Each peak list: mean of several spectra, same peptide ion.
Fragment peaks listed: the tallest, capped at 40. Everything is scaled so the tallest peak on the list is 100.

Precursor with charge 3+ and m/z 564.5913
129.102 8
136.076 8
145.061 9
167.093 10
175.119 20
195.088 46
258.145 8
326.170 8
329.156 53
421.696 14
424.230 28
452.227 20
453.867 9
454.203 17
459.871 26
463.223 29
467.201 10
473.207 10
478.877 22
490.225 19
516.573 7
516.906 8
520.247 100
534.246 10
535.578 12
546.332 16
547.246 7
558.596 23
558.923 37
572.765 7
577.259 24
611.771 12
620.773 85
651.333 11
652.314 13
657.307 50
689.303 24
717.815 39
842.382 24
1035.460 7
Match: SGLGHSSSHGQHGSGSGR
Confidence: near certain, 99%
Modified residues: none; Share of listed intensity explained: 77%; Taxon: Homo sapiens; Residues whose order the peaks leave open: S14-G17
Peak annotations: y(6) 520.247; y(13)++ 620.773; y(7)++ 329.156; y(7) 657.307; GH internal 195.088; y(15)++ 717.815; y(5) 463.223; a(5) 424.230; y(14)++ 689.303; y(12)++ 577.259; y(9) 842.382; y(15)+++ 478.877; b(5) 452.227; y(1) 175.119; y(10)++ 490.225; b(10)++ 454.203; y(9)++ 421.696; y(17)+++ 535.578; y(13)-H2O++ 611.771; GH-CO internal 167.093; b(2) 145.061; y(16)+++ isotope 516.906; b(3) 258.145; y(16)+++ 516.573; b(11) 1035.460

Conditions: Sample origin: Homo sapiens. Peptides were fragmented with HCD.